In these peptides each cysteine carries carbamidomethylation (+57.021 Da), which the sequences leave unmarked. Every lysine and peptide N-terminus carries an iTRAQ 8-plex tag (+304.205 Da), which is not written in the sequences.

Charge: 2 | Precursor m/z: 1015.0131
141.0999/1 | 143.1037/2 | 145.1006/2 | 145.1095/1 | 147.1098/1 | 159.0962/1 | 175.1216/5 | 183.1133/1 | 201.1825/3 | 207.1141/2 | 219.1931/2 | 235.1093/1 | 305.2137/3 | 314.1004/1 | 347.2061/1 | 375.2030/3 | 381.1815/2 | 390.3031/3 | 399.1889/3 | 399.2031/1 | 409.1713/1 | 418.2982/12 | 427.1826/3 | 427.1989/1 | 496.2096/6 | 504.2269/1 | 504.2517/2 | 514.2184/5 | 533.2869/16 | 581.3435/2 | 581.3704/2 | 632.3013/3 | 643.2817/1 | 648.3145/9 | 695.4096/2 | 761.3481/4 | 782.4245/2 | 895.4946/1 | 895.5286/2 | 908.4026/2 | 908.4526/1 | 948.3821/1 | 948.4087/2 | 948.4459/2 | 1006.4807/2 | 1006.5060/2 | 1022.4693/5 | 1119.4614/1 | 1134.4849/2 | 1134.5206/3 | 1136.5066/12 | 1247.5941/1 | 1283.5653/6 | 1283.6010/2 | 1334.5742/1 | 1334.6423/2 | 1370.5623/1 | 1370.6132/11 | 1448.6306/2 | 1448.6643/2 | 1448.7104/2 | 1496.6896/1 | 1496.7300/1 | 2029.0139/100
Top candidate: IYNSLWNADDWATR (99%)
Mods: only the fixed ones | Monoisotopic mass: 2028.0008 Da | Error: +5.3 ppm | Explained intensity: 60% | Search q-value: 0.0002
What each peak is: 175.1216 y1 | 305.2137 whole tag | 347.2061 y3 | 390.3031 a1 | 409.1713 y7-NH3++ | 418.2982 b1 | 533.2869 y4 | 581.3704 b2 | 648.3145 y5 | 695.4096 b3 | 782.4245 b4 | 895.5286 b5 | 948.4087 y8 | 1006.5060 precursor-NH3++ | 1134.4849 y9 | 1247.5941 y10 | 1334.6423 y11 | 1448.6643 y12 | 1496.7300 b10 | 2029.0139 precursor

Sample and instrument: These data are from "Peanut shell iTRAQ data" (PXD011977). Taxonomy: Arachis hypogaea. Sample details: run type: fraction series; material: shell; extract: high-pH reversed-phase peptide fraction; itraq channels: mixed treatment conditions. Enzyme used for proteolysis: trypsin. Data were collected on TripleTOF 5600.